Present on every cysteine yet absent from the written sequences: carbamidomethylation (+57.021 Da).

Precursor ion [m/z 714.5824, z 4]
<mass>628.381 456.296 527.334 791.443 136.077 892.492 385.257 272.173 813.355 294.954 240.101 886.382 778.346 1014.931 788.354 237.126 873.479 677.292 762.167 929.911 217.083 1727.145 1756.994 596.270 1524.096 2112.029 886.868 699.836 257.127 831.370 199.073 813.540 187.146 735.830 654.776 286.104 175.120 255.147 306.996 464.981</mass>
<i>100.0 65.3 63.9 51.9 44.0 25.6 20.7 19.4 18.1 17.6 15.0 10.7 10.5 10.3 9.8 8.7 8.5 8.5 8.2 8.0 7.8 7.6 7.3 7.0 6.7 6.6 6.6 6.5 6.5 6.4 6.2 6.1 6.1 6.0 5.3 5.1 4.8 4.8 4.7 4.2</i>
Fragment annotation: imm. Y (136.077) | y1 (175.120) | ES-H2O internal (199.073) | ES internal (217.083) | b2-NH3 (240.101) | y2-NH3 (255.147) | b2 (257.127) | y2 (272.173) | y3 (385.257) | y4 (456.296) | y5 (527.334) | b5-NH3 (596.270) | y6 (628.381) | b13-H2O^2+ (778.346) | y7 (791.443) | b15-H2O^2+ (886.382) | b15-NH3^2+ (886.868) | y8 (892.492)
Proposed peptide: QQENIYSHLDEESSESSTYTAALPR
Posterior probability: 90%
Chemical formula: C120H183N33O48 | Bonds covered: 9 of 24 | Precursor neutral mass: 2854.300 Da | Order taken from the database: E3-S17

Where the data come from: The biological material was derived from Homo sapiens. The proteins were cleaved with trypsin. The method of fragmentation was HCD.